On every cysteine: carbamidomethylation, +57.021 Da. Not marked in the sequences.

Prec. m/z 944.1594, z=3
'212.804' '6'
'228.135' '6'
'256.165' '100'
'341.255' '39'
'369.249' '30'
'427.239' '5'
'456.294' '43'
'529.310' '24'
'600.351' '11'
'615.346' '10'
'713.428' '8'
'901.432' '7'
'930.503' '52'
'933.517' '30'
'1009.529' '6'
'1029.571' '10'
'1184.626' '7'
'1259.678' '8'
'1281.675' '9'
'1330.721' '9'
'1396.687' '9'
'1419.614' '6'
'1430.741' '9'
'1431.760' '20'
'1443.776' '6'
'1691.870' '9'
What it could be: {"IAAIIGTDESPAPVVDHDVPAFPLTER": "probable"}
PTMs: none
Calculated mass: 2829.4549 Da
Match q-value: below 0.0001
Residues whose order the peaks leave open: I1-A3, I5-A12, P13-V15, D16-D18, P20-F22, P23-R27
Peak assignments: b3 = 256.17 | a4 = 341.26 | b4 = 369.25 | y5 = 615.35 | y8 = 930.50 | y9 = 1029.57 | y12 = 1396.69 | y15 = 1691.87

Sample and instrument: In terms of species, the sample is from Microbacterium sp. Sample conditions: strain: HG3. Cleaved with trypsin. These spectra were measured on Q Exactive HF.